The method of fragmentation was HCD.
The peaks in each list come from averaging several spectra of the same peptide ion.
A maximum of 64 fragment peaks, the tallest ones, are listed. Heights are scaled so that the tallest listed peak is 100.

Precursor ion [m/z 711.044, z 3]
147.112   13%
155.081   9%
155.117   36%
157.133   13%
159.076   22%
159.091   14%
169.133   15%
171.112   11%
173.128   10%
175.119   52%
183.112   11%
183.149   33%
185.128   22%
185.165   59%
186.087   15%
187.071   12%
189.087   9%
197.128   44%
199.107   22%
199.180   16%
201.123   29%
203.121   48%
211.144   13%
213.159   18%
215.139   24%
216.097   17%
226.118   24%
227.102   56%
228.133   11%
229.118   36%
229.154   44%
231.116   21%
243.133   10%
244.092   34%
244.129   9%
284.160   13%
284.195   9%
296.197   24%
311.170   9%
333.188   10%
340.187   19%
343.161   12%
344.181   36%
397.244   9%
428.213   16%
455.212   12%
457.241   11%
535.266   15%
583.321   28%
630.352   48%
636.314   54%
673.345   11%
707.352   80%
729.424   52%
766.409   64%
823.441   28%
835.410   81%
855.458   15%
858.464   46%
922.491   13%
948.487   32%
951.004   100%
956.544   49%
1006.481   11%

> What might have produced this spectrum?
SAIQGIEGVISQLQATAMSAR
Conf.: near certain, 99%

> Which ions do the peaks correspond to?
835.410 is y8 | 707.352 is y7 | 636.314 is y6 | 175.119 is y1 | 948.487 is y9 | 226.118 is ATA-H2O internal | 159.076 is b2 | 428.213 is QGIE internal | 855.458 is b9 | 535.266 is y5 | 457.241 is b5 | 333.188 is y3 | 244.129 is ATA internal

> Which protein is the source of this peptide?
Flagellar hook-basal body complex protein FliE (fliE, P0A8T5), residues 2 to 22.

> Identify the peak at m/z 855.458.
m/z 855.458 is identified as b9, representing the first 9 residues (SAIQGIEGV), charge 1+.

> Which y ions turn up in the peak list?
y1, y3, y5, y6, y7, y8 and y9.

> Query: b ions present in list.
b2, b5 and b9.